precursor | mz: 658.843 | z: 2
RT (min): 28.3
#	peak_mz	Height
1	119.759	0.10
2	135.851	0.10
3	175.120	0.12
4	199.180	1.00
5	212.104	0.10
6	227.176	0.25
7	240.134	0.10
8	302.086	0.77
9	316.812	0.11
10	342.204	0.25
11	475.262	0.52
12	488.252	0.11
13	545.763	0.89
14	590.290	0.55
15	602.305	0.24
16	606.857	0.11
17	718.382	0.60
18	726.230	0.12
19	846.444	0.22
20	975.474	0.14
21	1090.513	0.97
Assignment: LIDEQKDSVNR (confidence 99%)
Mods: none; Calculated mass: 1315.6732 Da; Share of listed intensity explained: 79%; Bond coverage: 8 of 10; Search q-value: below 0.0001; Protein match: Aminopeptidase (BSQ49_00620, A0A3S6QR89); Measured neutral mass: 1315.671 Da; Order not fixed by the main ion series: S8-N10
What each peak is: 199.180 = a2; 1090.513 = y9; 545.763 = y9^2; 718.382 = y6; 590.290 = y5; 475.262 = y4; 342.204 = b3; 227.176 = b2; 602.305 = y10^2; 846.444 = y7; 975.474 = y8; 175.120 = y1; 488.252 = y8^2

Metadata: Recorded for this sample: organism: Liquorilactobacillus hordei; strain: TMW 1.1822; material: whole culture cells; treatment: none (single culture); time: 10 hour; medium: water kefir medium. Peptides were produced with trypsin as the protease. Spectra were recorded on Q Exactive HF using HCD fragmentation.